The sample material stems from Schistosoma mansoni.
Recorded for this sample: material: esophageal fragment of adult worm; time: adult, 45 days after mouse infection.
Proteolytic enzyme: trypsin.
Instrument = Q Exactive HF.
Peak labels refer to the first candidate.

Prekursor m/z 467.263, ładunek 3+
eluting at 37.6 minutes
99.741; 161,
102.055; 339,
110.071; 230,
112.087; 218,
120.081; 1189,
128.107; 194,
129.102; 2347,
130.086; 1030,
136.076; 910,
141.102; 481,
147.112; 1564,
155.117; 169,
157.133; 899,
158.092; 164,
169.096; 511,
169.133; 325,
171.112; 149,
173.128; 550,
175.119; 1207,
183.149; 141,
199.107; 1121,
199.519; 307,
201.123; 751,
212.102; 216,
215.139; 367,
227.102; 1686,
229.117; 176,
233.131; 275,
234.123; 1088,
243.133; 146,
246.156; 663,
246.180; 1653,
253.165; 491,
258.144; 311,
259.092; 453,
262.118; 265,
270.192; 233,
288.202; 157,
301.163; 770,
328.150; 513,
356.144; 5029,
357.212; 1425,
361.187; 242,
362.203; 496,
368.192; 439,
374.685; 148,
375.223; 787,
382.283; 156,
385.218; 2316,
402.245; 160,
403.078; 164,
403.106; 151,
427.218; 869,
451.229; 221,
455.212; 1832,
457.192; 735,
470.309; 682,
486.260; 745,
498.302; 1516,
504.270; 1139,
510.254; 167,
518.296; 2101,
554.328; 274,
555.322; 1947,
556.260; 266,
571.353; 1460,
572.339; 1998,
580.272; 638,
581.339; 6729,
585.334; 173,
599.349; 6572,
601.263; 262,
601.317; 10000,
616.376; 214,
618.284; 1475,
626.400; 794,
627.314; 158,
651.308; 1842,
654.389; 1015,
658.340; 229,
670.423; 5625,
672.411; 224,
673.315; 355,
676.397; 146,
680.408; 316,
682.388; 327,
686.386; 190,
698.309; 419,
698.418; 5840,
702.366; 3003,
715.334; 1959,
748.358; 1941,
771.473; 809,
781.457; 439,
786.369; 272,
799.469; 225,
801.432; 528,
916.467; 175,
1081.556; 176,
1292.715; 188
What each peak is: imm. E = 102.055 | imm. R-NH3 = 112.087 | y1-H2O = 129.102 | y1-NH3 = 130.086 | y1 = 147.112 | internal-TP-CO = 171.112 | internal-TV-CO = 173.128 | internal-TP = 199.107 | internal-TV = 201.123 | internal-LT = 215.139 | internal-PE = 227.102 | internal-DL = 229.117 | y2 = 246.180 | b2-NH3 = 253.165 | internal-EE = 259.092 | b2 = 270.192 | y5^2 = 301.163 | internal-TPE = 328.150 | internal-PEE = 356.144 | y3-H2O = 357.212 | b3-NH3 = 368.192 | y3 = 375.223 | b3 = 385.218 | internal-VTPE = 427.218 | internal-PEEV = 455.212 | internal-TPEE = 457.192 | a4 = 470.309 | y4-H2O = 486.260 | b4 = 498.302 | y4 = 504.270 | a5 = 571.353 | b5-H2O = 581.339 | b5 = 599.349 | y5 = 601.317 | a6 = 670.423 | b6-H2O = 680.408 | b6 = 698.418 | y6 = 702.366 | a7 = 771.473 | b7-H2O = 781.457 | b7 = 799.469 | y7 = 801.432
Call: IRDLTVTPEEVK (high)
Elemental formula: C61H106N16O21
Calculated monoisotopic mass: 1398.7718 Da
Matched intensity: 70%
Neutral mass: 1398.767 Da
Order not shown by the fragments: I1-R2
Likely interfering peptide: KIEFPAPNEEAR (3+, m/z 467.58): y1 = 175.119 | y2 = 246.156 | b4 = 518.296 | y5 = 618.284 | b6 = 686.386 | y6 = 715.334 | y7 = 786.369